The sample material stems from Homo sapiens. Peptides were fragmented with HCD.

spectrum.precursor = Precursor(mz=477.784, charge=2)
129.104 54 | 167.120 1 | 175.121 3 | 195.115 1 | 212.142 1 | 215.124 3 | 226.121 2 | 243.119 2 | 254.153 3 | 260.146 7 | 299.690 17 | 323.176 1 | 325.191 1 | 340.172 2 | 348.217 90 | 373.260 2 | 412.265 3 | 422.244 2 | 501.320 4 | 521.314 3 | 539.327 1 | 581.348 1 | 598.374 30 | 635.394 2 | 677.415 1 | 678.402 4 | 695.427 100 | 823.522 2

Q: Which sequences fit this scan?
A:
#1 MKPPQVVR 99%

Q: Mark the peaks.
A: internal PP-CO (167.120), y1 (175.121), internal PP (195.115), internal PQ (226.121), b2-NH3 (243.119), b2 (260.146), y5^2 (299.690), internal PPQ (323.176), internal PQV (325.191), b3-NH3 (340.172), y6^2 (348.217), y3 (373.260), y7^2 (412.265), internal PPQV (422.244), y4 (501.320), internal PPQVV (521.314), y5-NH3 (581.348), y5 (598.374), y6-NH3 (678.402), y6 (695.427), y7 (823.522)

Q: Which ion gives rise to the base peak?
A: The ion y6 gives the peak at m/z 695.427; it corresponds to the last 6 residues (PPQVVR), charge 1+.

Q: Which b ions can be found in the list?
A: b2.